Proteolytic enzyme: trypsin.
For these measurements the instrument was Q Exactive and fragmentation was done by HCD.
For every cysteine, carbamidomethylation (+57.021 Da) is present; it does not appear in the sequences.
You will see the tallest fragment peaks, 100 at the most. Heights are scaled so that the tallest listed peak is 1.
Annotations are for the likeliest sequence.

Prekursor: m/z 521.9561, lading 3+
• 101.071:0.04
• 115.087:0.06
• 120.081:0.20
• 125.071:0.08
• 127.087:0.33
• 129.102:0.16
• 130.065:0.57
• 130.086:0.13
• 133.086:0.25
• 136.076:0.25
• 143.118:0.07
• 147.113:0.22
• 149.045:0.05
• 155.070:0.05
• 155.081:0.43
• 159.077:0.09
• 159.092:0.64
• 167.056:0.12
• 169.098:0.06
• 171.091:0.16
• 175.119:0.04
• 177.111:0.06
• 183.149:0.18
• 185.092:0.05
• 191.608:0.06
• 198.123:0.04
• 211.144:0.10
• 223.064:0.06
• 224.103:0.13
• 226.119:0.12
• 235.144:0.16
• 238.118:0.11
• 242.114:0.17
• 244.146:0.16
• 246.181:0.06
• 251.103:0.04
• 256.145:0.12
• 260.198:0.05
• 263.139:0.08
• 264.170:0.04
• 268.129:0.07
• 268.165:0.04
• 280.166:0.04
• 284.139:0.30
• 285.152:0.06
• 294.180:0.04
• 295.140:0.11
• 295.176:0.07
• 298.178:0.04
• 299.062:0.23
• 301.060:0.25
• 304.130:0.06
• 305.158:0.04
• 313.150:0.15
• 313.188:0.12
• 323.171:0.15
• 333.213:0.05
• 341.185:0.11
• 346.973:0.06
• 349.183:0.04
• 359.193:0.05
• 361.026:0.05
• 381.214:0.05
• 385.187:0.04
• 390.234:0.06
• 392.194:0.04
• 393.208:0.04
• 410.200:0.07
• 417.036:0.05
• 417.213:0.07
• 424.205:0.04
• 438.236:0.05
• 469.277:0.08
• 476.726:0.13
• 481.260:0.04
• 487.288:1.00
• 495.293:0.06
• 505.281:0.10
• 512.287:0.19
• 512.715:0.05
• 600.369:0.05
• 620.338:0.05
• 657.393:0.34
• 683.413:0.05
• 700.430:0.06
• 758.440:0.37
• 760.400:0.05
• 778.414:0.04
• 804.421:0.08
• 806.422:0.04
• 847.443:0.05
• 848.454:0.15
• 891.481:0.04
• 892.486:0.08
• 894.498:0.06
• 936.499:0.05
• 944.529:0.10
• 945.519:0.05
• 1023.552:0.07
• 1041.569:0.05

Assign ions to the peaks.
147.113: y1 +K
246.181: y2 +V
333.213: y3 +S
390.234: y4 +G
487.288: y5 +P
244.146: y5++
600.369: y6 +L
657.393: y7 +G
758.440: y8 +T
944.529: y9 +W
1041.569: y10 +P
155.081: b2 +GP
226.119: b3 +A
313.150: b4 +S
410.200: b5 +P
620.338: b7 +LP
806.422: b8 +W
129.102: y1-H2O
130.086: y1-NH3
469.277: y5-H2O
235.144: y5-H2O++
1023.552: y10-H2O
512.287: y10-H2O++
295.140: b4-H2O
392.194: b5-H2O
505.281: b6-H2O
127.087: a2
198.123: a3
159.077: int AS
169.098: int PA
183.149: int PL-CO
185.092: int SP
211.144: int PL
224.103: int PGS-H2O
242.114: int PGS
256.145: int PW-CO
268.165: int GLP
280.166: int SPL-H2O
284.139: int PW
298.178: int SPL
341.185: int PGSV
385.187: int PWT
159.092: W immonium

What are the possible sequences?
1. GPASPLPWTGLPGSVK, probability 0.99